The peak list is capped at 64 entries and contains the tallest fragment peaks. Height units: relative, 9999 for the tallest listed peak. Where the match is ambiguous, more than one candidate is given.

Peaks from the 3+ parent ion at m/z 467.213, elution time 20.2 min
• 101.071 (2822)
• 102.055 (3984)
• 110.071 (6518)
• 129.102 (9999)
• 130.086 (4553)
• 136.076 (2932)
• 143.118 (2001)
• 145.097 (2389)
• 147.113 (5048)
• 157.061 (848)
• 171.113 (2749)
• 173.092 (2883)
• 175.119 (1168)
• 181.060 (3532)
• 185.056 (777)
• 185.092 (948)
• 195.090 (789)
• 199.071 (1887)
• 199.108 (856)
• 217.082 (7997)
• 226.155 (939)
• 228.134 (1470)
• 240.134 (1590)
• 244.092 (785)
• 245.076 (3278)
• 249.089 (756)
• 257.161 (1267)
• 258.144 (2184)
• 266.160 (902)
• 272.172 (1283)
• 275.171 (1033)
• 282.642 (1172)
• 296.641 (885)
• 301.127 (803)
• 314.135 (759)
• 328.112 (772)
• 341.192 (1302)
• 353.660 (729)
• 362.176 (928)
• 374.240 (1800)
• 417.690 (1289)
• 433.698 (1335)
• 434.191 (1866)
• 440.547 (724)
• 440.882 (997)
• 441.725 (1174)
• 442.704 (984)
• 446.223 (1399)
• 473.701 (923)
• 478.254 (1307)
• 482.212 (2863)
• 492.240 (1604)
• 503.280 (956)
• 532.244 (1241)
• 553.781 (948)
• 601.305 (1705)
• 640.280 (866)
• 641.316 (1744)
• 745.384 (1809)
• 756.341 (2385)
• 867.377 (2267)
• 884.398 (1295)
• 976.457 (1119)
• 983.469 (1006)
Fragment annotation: 147.113 y1 +K, 341.192 y3 +GH, 478.254 y4 +H, 641.316 y5 +Y, 756.341 y6 +D, 884.398 y7 +Q, 442.704 y7++, 983.469 y8 +V, 492.240 y8++, 245.076 b2 +DE, 129.102 y1-H2O, 130.086 y1-NH3, 266.160 y2-H2O, 867.377 y7-NH3, 433.698 y7-H2O++, 434.191 y7-NH3++, 328.112 b3-H2O, 217.082 a2, 101.071 Imm-Q, 102.055 Imm-E, 110.071 Imm-H, 136.076 Imm-Y
Candidate sequences: {"DETAVQDYHGHK": "near certain, 99%"}
Modified residues: none
Chemical formula: C59H86N18O22
Calculated mass: 1398.6164 Da
Share of listed intensity explained: 54%
Bond coverage: 8 of 11
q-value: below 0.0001
Protein: Prolyl endopeptidase (PREP, P48147)
Residues: 12-23

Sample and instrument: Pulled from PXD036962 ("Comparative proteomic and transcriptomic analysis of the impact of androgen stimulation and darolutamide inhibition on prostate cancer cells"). Organism: Homo sapiens. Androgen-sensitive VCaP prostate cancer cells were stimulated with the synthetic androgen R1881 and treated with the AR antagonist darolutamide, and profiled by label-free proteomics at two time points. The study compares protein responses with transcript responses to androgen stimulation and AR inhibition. Conditions of this sample: strain: VCaP; material: prostate cancer cell line. The protease here was trypsin. The fragmentation method was HCD, and the measurements were made on Q Exactive Plus.